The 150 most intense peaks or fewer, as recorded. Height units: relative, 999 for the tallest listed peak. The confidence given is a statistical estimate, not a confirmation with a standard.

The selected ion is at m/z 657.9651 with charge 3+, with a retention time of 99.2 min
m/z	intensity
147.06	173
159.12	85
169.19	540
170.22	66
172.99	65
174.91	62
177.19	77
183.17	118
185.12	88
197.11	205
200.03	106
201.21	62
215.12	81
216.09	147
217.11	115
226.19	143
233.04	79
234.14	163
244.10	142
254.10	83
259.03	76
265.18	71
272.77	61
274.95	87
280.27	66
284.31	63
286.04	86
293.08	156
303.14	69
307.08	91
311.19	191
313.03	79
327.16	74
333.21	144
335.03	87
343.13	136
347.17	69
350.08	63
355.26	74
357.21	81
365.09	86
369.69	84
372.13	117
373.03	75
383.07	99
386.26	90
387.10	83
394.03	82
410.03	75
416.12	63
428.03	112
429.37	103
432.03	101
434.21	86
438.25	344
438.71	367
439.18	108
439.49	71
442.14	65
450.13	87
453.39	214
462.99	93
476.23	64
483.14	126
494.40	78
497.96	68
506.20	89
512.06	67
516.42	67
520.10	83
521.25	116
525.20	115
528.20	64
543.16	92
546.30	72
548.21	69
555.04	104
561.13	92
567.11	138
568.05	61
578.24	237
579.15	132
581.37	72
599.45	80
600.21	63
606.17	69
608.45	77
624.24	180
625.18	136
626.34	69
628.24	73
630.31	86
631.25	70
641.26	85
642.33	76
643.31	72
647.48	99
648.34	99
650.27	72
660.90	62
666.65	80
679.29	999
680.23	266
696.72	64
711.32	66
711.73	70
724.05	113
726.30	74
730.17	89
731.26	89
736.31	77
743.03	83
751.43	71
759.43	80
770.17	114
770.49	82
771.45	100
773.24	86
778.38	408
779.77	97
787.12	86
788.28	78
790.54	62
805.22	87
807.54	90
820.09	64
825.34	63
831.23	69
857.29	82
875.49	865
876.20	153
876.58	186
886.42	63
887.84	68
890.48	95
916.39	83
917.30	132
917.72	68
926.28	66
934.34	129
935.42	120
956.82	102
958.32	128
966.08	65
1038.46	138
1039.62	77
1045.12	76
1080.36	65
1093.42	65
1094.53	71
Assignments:
y1	147.06
y2-H2O	216.09
y2	234.14
b2	293.08
y3	333.21
y4	434.21
y9++	438.71
y5	521.25
b4	567.11
b4 iso1	568.05
y6	578.24
b10++	647.48
y7	679.29
y7 iso1	680.23
b12++	726.30
b5	730.17
b6-NH3 or b13++	770.17
y8	778.38
y9	875.49
b7-NH3	917.30
b7	934.34
y10	1038.46
y10 iso1	1039.62
Suggested sequence: YEC[Carbamidomethyl]NYGFYPVTGSTVSK
Probability correct: 0.99
Not ruled out: nothing close
Elemental formula: C89H126N20O29S
Theoretical neutral mass: 1970.8720 Da
Error: +0.7 ppm
Cleavages seen: 13 of 16
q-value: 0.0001
Neutral mass: 1970.873 Da
Stretches of unproven order: Y1-E2, C3-N4, G6-F7

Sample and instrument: The sample is from Mus musculus. Proteins were subjected to digestion with trypsin. Fragments were measured at unit resolution, so match them within 0.5 m/z.